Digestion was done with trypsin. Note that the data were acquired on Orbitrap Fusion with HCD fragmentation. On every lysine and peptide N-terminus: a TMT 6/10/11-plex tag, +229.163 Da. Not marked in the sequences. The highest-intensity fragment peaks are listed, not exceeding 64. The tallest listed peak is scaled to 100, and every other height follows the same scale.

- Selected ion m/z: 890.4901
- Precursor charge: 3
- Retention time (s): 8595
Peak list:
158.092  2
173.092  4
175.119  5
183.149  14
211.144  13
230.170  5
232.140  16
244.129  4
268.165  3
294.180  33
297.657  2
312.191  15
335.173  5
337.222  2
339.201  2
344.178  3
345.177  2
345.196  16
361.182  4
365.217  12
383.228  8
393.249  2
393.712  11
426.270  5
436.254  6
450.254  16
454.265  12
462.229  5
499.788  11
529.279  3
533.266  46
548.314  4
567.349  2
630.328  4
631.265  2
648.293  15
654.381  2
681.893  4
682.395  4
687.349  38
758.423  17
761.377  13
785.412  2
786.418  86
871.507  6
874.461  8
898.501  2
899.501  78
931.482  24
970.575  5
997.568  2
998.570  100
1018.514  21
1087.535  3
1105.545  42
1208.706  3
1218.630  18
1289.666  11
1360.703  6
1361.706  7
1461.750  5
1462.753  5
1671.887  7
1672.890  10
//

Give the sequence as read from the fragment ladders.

The 3+ precursor at m/z 890.4901 corresponds to a neutral mass of 2668.448 Da.

The y-ion series, read from the C-terminus, with a start of 19.018 (water plus a proton):
y1 175.119: +156.101 = R
y2 232.140: +57.021 = G
y3 361.182: +129.042 = E
y4 462.229: +101.047 = T
y5 533.266: +71.037 = A
y6 648.293: +115.027 = D
y7 761.377: +113.084 = L/I
y8 874.461: +113.084 = L/I
y9 931.482: +57.021 = G
y10 1018.514: +87.032 = S
y11 1105.545: +87.031 = S
y12 1218.630: +113.085 = L/I
y13 1289.666: +71.036 = A
y14 1360.703: +71.037 = A
y15 1461.750: +101.047 = T
y17 1671.887: +210.137 = a gap consistent with L/I + P
MH+ exceeds the last y ion by 997.57, corresponding to residues left unassigned

The b ladder begins at 1.007 (a proton) and is read from the N-terminus:
b1 345.196: +344.189 = D with the terminal +229.16
b3 529.279: +184.083 = a gap consistent with P + S
b4 630.328: +101.049 = T
b5 687.349: +57.021 = G
b6 786.418: +99.069 = V
b7 899.501: +113.083 = L/I
b8 998.570: +99.069 = V
b10 1208.706: +210.136 = a gap consistent with L/I + P

Partial sequence: D[184.083 Da]TGVLV[210.136 Da]TAALSSGLLDATEGR. Leu and Ile weigh the same, so both are written L.

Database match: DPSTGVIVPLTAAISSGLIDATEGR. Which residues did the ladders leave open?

PS accounts for the 184.083 gap (calc. 184.085).
PL accounts for the 210.136 gap (calc. 210.137).
Whole peptide: calculated 2668.449 Da, measured 2668.448.

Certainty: very high, 99%
Peak assignments: 175.119 y1 +R; 232.140 y2 +G; 361.182 y3 +E; 462.229 y4 +T; 533.266 y5 +A; 648.293 y6 +D; 761.377 y7 +I; 874.461 y8 +L; 931.482 y9 +G; 1018.514 y10 +S; 1105.545 y11 +S; 1218.630 y12 +I; 1289.666 y13 +A; 1360.703 y14 +A; 1461.750 y15 +T; 1671.887 y17 +PL; 345.196 b1 +D; 529.279 b3 +PS; 630.328 b4 +T; 687.349 b5 +G; 786.418 b6 +V; 899.501 b7 +I; 998.570 b8 +V; 1208.706 b10 +PL; 158.092 y1-NH3; 631.265 y6-NH3; 1087.535 y11-H2O; 758.423 a6; 871.507 a7; 970.575 a8; 173.092 int(TA); 183.149 int(PL-CO); 211.144 int(PL); 244.129 int(TAA); 294.180 int(PLT-H2O); 312.191 int(PLT); 345.177 int(STGV); 383.228 int(PLTA); 454.265 int(PLTAA); 567.349 int(PLTAAI); 230.170 cleaved tag; 1361.706 y14 isotope; 1462.753 y15 isotope; 1672.890 y17 isotope